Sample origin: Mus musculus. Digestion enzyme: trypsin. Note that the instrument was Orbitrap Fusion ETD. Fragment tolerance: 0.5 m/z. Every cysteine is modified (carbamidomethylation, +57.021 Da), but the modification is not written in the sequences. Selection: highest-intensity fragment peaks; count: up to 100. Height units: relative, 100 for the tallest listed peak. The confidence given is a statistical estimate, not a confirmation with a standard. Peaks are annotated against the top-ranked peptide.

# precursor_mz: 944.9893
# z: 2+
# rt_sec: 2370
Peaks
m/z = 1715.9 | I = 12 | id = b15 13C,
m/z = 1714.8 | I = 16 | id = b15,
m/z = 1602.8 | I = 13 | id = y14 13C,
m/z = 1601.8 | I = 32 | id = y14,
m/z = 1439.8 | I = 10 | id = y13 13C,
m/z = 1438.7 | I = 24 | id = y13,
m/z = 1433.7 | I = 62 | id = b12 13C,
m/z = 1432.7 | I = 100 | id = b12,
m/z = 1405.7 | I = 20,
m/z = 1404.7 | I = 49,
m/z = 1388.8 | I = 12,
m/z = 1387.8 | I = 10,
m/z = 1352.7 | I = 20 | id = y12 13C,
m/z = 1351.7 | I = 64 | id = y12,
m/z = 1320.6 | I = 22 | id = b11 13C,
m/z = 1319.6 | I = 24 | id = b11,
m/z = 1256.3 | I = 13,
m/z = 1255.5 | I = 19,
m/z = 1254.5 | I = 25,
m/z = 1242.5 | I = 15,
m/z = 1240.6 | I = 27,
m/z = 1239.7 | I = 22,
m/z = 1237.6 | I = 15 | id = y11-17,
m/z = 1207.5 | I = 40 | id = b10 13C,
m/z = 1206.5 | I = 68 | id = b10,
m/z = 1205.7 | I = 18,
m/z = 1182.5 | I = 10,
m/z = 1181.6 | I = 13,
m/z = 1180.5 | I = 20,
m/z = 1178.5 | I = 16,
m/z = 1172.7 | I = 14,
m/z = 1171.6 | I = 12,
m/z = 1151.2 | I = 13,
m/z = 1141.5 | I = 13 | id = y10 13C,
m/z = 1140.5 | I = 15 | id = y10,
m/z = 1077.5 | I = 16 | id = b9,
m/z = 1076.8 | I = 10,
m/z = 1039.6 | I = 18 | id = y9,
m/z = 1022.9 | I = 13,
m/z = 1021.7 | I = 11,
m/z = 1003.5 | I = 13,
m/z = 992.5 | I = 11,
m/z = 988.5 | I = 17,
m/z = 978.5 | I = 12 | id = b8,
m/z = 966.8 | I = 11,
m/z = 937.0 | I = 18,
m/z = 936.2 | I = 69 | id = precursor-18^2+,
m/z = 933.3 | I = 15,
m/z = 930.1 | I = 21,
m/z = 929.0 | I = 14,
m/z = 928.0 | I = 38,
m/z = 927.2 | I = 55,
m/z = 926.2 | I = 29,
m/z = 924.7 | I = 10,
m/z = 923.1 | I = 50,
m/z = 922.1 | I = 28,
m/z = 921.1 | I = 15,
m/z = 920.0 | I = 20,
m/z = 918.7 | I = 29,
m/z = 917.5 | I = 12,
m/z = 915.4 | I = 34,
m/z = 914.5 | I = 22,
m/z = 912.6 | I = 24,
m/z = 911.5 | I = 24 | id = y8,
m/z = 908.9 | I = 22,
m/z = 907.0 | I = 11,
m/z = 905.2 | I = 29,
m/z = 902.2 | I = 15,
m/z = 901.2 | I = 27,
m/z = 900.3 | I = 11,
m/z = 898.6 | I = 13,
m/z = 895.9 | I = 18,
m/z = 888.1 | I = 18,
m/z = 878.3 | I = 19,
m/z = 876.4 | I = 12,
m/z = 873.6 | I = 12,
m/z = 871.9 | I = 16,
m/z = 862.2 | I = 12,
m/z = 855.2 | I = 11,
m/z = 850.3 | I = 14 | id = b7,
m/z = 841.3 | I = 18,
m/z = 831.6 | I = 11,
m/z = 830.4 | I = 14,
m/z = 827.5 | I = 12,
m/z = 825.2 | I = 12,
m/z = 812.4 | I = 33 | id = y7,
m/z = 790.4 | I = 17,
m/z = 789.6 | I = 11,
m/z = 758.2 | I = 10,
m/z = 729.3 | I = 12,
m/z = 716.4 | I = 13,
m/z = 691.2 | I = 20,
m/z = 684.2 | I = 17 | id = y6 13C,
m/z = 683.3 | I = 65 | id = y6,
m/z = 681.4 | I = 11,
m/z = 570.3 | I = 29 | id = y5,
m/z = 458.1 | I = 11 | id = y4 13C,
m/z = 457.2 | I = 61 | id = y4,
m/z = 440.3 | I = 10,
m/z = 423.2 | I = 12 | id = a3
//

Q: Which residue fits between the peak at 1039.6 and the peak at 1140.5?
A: The difference is 100.9, which corresponds to threonine (T), residue mass 101.0.

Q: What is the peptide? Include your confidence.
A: MRYSPNTQVEILPQGR - 99%

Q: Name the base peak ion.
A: m/z 1432.7 is b12: the first 12 residues (MRYSPNTQVEIL), charge 1+.

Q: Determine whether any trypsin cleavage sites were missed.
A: 1 missed, following R2.

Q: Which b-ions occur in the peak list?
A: b7, b8, b9, b10, b11, b12 and b15.